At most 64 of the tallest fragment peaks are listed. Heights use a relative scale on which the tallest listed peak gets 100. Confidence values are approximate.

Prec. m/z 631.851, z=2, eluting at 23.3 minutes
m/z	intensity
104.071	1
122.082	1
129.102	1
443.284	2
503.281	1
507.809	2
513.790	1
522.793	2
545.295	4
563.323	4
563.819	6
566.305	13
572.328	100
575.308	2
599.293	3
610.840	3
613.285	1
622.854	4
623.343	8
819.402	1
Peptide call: KEFERERRL, 90%
Monoisotopic mass: 1261.6891 Da | Share of listed intensity explained: 17% | Bond coverage: 3 of 8 | Source protein: NADH dehydrogenase [ubiquinone] 1 beta subcomplex subunit 7 (NDUFB7, P17568) | Location: 100-108
Peak identities: 503.28 [y7++], 566.31 [b8++], 622.85 [p-H2O++], 623.34 [p-NH3++], 819.40 [b6]

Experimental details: The sample was prepared from Homo sapiens. Sample conditions: strain: HMy2.C1R transfected with HLA-B*40:02; material: B lymphoblastoid cells; extract: HLA class I-bound peptides (W6/32 immunoaffinity, acid elution). There was no protease digestion in this experiment. Mass spectrometer Q Exactive, fragmentation HCD.